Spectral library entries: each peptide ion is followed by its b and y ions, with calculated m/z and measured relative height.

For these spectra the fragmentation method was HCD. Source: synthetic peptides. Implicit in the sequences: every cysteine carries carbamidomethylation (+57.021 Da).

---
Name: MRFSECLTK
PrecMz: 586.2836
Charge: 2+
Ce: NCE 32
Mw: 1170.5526
x: [147.113, 248.160, 288.149, 326.150, 361.245, 406.165, 435.217, 462.707, 513.231, 520.763, 521.275, 522.249, 650.318, 651.292, 737.350, 811.323, 884.418, 924.407, 1025.454]
rel: [93, 97, 16, 5, 13, 25, 2, 4, 37, 5, 16, 12, 5, 81, 10, 100, 24, 80, 49]
ann: ["y1", "y2", "b2", "b5^2+", "y3", "b6^2+", "b3", "b7^2+", "b8^2+", "y8^2+", "y4", "b4", "y5", "b5", "y6", "b6", "y7", "b7", "b8"]

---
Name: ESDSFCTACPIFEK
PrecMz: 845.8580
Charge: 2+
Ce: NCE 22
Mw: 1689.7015
x: [147.113, 217.082, 276.155, 332.109, 419.141, 423.224, 536.308, 563.257, 566.209, 633.361, 636.791, 680.307, 726.240, 737.821, 781.337, 793.391, 827.288, 864.428, 898.325, 965.476, 1058.355, 1125.507, 1268.492, 1272.575, 1359.607, 1415.561, 1474.634, 1544.603]
rel: [12, 3, 22, 6, 13, 44, 1, 9, 14, 70, 8, 3, 10, 6, 3, 53, 6, 48, 12, 64, 13, 100, 10, 29, 10, 7, 5, 5]
ann: ["y1", "b2", "y2", "b3", "b4", "y3", "y4", "y9^2+", "b5", "y5", "y10^2+", "y11^2+", "b6", "y12^2+", "y13^2+", "y6", "b7", "y7", "b8", "y8", "b9", "y9", "b11", "y10", "y11", "b12", "y12", "b13"]

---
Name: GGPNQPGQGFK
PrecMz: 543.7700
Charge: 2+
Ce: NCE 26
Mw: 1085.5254
x: [115.050, 147.113, 212.103, 294.181, 317.171, 326.146, 351.203, 438.222, 454.204, 479.261, 486.749, 515.259, 536.283, 551.257, 608.279, 633.336, 736.337, 761.394, 793.359, 875.437, 940.427, 972.490]
rel: [1, 6, 11, 3, 1, 12, 10, 1, 23, 2, 89, 7, 5, 1, 1, 100, 3, 9, 1, 8, 3, 1]
ann: ["b2", "y1", "b3", "y2", "y6^2+", "b4", "y3", "y8^2+", "b5", "y4", "y9^2+", "y10^2+", "y5", "b6", "b7", "y6", "b8", "y7", "b9", "y8", "b10", "y9"]

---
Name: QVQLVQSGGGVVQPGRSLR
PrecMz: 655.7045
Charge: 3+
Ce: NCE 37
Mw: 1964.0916
x: [175.119, 228.134, 288.203, 343.209, 356.193, 375.235, 407.238, 456.772, 469.277, 563.328, 591.839, 635.355, 685.410, 699.384, 748.918, 805.460, 813.469, 840.457, 869.490, 912.537, 919.024, 1269.702]
rel: [49, 37, 4, 5, 21, 7, 8, 6, 4, 7, 31, 75, 14, 100, 93, 55, 4, 3, 62, 3, 6, 3]
ann: ["y1", "b2", "y2", "y6^2+", "b3", "y3", "y7^2+", "y8^2+", "b4", "y11^2+", "y12^2+", "y13^2+", "y6", "y14^2+", "y15^2+", "y16^2+", "y7", "b8", "y17^2+", "y8", "y18^2+", "y13"]

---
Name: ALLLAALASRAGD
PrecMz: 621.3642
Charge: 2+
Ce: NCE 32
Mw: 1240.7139
x: [134.045, 185.128, 191.066, 262.103, 298.213, 345.182, 380.701, 411.297, 416.220, 418.204, 472.762, 482.334, 505.237, 529.304, 553.371, 554.846, 576.274, 666.455, 689.358, 737.492, 760.395, 831.432, 944.516, 980.625, 1051.662, 1057.600, 1108.684, 1170.684]
rel: [4, 68, 6, 4, 100, 1, 1, 17, 1, 14, 1, 17, 37, 1, 20, 1, 67, 3, 50, 1, 72, 85, 35, 6, 2, 10, 1, 1]
ann: ["y1", "b2", "y2", "y3", "b3", "y7^2+", "y8^2+", "b4", "y9^2+", "y4", "y10^2+", "b5", "y5", "y11^2+", "b6", "b12^2+", "y6", "b7", "y7", "b8", "y8", "y9", "y10", "b10", "b11", "y11", "b12", "y12"]

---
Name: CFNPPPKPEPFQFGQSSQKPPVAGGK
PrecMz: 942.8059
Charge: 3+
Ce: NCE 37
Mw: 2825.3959
x: [147.113, 204.134, 261.156, 308.106, 332.193, 422.149, 519.202, 528.314, 625.367, 753.462, 880.460, 968.552, 993.508, 1055.584, 1057.555, 1154.608, 1240.664, 1387.733, 1439.678]
rel: [7, 5, 10, 28, 20, 26, 3, 15, 100, 11, 3, 5, 2, 5, 4, 5, 4, 4, 3]
ann: ["y1", "y2", "y3", "b2", "y4", "b3", "b4", "y6", "y7", "y8", "y17^2+", "y10", "y19^2+", "y11", "y20^2+", "y22^2+", "y13", "y14", "b12"]

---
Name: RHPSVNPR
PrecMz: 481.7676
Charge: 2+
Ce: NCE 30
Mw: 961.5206
x: [175.119, 272.172, 294.167, 346.185, 394.712, 403.717, 478.252, 577.320, 669.368, 691.363, 788.416, 806.427]
rel: [33, 21, 23, 5, 16, 37, 4, 7, 91, 46, 18, 100]
ann: ["y1", "y2", "b2", "b6^2+", "b7^2+", "y7^2+", "b4", "b5", "y6", "b6", "b7", "y7"]

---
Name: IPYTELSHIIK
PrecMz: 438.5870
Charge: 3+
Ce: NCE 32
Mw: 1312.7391
x: [147.113, 211.144, 255.674, 260.197, 299.190, 355.732, 373.281, 374.207, 420.253, 470.777, 471.240, 475.255, 510.340, 527.782, 552.308, 597.372, 600.835, 604.298, 710.456, 717.382, 804.414, 839.499, 940.546, 1054.557, 1103.609]
rel: [62, 17, 18, 47, 9, 9, 32, 2, 7, 45, 19, 2, 37, 5, 41, 72, 25, 14, 70, 1, 2, 64, 100, 4, 32]
ann: ["y1", "b2", "y4^2+", "y2", "y5^2+", "y6^2+", "y3", "b3", "y7^2+", "y8^2+", "b8^2+", "b4", "y4", "b9^2+", "y9^2+", "y5", "y10^2+", "b5", "y6", "b6", "b7", "y7", "y8", "b9", "y9"]

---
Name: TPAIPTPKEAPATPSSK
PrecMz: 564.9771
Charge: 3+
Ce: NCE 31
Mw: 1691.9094
x: [147.113, 199.108, 234.145, 270.145, 321.177, 344.187, 383.229, 418.230, 468.263, 480.282, 503.782, 508.275, 519.277, 556.801, 581.329, 590.314, 607.325, 655.851, 687.367, 712.393, 747.912, 758.404, 796.438, 887.447, 1006.557, 1015.542, 1112.595, 1310.695]
rel: [4, 37, 7, 72, 1, 22, 28, 34, 1, 4, 2, 4, 7, 67, 7, 7, 13, 100, 58, 29, 49, 23, 17, 23, 6, 5, 14, 2]
ann: ["y1", "b2", "y2", "b3", "y3", "y7^2+", "b4", "y4", "b9^2+", "b5", "b10^2+", "y10^2+", "y5", "y11^2+", "b6", "y6", "y12^2+", "y13^2+", "y7", "y14^2+", "y15^2+", "y8", "y16^2+", "y9", "b10", "y10", "y11", "y13"]